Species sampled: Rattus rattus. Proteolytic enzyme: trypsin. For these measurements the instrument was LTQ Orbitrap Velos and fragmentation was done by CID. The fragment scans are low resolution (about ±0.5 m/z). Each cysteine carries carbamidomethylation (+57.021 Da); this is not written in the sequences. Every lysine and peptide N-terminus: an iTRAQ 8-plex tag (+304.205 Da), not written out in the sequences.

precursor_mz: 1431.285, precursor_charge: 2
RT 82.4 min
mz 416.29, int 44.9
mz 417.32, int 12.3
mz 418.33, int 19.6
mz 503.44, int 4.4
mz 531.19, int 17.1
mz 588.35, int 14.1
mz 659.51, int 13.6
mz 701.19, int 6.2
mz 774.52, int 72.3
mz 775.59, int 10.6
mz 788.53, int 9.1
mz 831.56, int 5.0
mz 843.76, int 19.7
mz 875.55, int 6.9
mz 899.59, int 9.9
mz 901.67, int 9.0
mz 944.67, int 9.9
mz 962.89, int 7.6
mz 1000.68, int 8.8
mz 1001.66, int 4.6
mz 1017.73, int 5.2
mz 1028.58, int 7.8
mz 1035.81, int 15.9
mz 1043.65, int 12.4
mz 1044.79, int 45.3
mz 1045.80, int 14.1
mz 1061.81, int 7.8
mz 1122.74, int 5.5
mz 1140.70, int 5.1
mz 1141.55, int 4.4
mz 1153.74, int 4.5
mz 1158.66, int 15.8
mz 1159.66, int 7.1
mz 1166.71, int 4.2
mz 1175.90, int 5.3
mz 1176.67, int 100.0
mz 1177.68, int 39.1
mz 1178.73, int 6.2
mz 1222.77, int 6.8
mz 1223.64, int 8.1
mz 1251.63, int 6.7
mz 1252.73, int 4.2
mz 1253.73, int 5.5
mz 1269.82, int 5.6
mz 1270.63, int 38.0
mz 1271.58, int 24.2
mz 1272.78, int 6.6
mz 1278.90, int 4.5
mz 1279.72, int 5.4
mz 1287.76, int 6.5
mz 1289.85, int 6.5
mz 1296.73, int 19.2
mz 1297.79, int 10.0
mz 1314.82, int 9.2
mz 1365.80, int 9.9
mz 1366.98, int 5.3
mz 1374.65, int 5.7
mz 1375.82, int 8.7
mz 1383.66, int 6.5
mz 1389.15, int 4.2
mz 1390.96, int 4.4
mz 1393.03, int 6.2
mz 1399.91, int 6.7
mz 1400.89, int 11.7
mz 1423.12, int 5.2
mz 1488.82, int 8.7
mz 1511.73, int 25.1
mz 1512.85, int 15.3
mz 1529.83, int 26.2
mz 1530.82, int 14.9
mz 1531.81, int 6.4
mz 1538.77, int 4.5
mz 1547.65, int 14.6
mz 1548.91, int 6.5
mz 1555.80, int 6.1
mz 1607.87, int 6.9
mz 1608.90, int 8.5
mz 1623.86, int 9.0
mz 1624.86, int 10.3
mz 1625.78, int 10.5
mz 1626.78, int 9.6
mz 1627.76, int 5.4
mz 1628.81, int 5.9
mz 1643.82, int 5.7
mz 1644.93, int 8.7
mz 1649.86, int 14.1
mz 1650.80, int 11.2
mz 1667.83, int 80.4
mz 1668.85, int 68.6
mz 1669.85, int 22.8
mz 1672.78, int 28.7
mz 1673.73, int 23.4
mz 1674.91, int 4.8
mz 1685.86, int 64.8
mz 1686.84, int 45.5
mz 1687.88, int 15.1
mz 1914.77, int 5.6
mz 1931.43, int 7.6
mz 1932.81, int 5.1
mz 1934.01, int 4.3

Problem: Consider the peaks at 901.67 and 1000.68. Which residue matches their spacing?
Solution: The residue mass of valine (V) is 99.07, which matches the gap of 99.01.

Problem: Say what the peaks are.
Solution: 416.29 y4, 531.19 y5, 788.53 y8, 901.67 y9, 1000.68 y10, 1314.82 y13, 1685.86 y16, 843.76 y16++, 1044.79 y20++, 1222.77 y24++, 418.33 b1, 659.51 b4, 774.52 b5, 875.55 b6, 1176.67 b9, 1289.85 b10, 1223.64 b21++, 1296.73 y13-H2O, 1555.80 y15-NH3, 1035.81 y20-H2O++, 944.67 b7-H2O, 1043.65 b8-H2O, 1158.66 b9-H2O, 1400.89 b11-H2O, 1529.83 b12-H2O, 503.44 a2, 588.35 y6 or b3, 417.32 y4 iso1, 775.59 b5 iso1, 1001.66 y10 iso1, 1177.68 b9 iso1, 1297.79 y13-H2O iso1, 1530.82 b12-H2O iso1, 1686.84 y16 iso1

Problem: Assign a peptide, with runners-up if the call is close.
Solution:
1. ILGADTSVDLEETGRVLSIGDGIAR [90%]

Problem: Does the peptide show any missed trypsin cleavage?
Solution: It contains 1, located after R15.

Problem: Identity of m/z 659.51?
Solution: That peak, m/z 659.51, is b4: the first 4 residues (ILGA), charge 1+.

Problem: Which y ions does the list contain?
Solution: y4, y5, y8, y9, y10, y13, y16, y20 and y24.

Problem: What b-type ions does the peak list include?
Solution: b1, b4, b5, b6, b9, b10 and b21.